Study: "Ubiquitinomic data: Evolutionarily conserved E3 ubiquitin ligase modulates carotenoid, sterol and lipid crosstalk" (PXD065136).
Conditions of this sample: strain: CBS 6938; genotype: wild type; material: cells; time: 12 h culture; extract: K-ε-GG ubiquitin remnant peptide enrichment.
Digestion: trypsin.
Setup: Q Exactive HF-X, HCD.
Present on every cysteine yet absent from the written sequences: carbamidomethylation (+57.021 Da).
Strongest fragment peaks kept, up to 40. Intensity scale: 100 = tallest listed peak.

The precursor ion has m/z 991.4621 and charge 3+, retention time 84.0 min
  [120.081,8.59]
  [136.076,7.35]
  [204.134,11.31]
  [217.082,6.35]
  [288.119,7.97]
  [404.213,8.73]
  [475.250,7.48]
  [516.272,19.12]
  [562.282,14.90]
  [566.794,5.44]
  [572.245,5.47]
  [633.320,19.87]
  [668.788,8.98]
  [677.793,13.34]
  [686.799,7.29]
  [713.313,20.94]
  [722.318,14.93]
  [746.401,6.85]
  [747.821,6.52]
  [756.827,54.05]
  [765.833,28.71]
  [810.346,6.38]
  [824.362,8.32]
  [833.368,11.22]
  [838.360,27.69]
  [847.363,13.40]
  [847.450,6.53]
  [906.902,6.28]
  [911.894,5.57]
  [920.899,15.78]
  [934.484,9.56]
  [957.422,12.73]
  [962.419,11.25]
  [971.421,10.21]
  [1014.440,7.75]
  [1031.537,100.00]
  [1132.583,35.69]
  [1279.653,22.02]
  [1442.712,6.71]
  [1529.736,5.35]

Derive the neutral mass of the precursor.
2971.364 Da; that is (m/z − 1.00728) times 3.

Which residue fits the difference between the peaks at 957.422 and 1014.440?
Taking the difference yields 57.018, in agreement with glycine (G), residue mass 57.021.

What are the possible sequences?
* TDAFHTHFGPSSSASYFTPSTIASAAEGK, 99%

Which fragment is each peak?
| m/z | ion |
|---|---|
| 1031.537 | y11 |
| 756.827 | b15-H2O++ |
| 1132.583 | y12 |
| 765.833 | b15++ |
| 838.360 | b16-H2O++ |
| 1279.653 | y13 |
| 713.313 | b14-H2O++ |
| 633.320 | y7 |
| 516.272 | y11++ |
| 920.899 | b17++ |
| 722.318 | b14++ |
| 562.282 | y6 |
| 847.363 | b16++ |
| 677.793 | b13-H2O++ |
| 957.422 | b8 |
| 204.134 | y2 |
| 962.419 | b18-H2O++ |
| 971.421 | b18++ |
| 934.484 | y10 |
| 404.213 | y4 |
| 120.081 | F immonium |
| 288.119 | b3 |
| 1014.440 | b9 |
| 475.250 | y5 |
| 136.076 | Y immonium |
| 686.799 | b13++ |
| 746.401 | y8 |
| 1442.712 | y14 |
| 847.450 | y9 |
| 810.346 | b7 |
| 217.082 | b2 |
| 911.894 | b17-H2O++ |
| 572.245 | b5 |
| 566.794 | y12++ |
| 1529.736 | y15 |

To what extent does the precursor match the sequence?
A theoretical m/z of 991.4614 puts the error at +0.7 ppm.

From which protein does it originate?
U3 small nucleolar RNA-associated protein 25 (A0A0F7SEM3), residues 130 to 158.

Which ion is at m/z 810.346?
The annotation at m/z 810.346 is b7, which stands for the first 7 residues (TDAFHTH), charge 1+.